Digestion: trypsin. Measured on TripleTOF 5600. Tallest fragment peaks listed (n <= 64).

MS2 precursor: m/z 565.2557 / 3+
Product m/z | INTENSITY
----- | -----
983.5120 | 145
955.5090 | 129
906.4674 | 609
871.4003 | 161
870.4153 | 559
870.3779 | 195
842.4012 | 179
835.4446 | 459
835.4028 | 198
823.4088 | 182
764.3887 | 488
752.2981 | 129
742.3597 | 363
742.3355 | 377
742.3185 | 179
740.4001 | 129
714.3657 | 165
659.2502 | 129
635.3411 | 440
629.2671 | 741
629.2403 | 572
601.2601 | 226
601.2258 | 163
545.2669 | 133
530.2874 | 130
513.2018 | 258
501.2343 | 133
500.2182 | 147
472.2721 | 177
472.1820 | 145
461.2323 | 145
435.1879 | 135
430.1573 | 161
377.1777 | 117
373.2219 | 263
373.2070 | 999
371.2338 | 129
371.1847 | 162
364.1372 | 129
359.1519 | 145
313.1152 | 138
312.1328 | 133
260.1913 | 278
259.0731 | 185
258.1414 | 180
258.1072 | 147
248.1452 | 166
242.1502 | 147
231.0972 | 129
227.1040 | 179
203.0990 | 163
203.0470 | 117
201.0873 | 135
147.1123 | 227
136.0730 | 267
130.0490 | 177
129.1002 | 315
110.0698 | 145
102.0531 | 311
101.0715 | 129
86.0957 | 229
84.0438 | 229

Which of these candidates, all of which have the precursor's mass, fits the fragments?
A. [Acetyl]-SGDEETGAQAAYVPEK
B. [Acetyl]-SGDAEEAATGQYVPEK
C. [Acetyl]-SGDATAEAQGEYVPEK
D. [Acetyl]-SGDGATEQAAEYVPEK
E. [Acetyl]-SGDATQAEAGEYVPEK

Best fit: D

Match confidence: 0.99
Labelled peaks: [(84.04, "imm E-H2O"), (101.07, "imm Q"), (102.05, "a1"), (130.05, "b1"), (136.07, "imm Y"), (147.11, "y1"), (258.14, "y2-H2O"), (373.21, "y3"), (430.16, "b5"), (435.19, "AAEY internal"), (472.27, "y4"), (513.20, "b6-H2O"), (635.34, "y5"), (764.39, "y6"), (906.47, "y8")]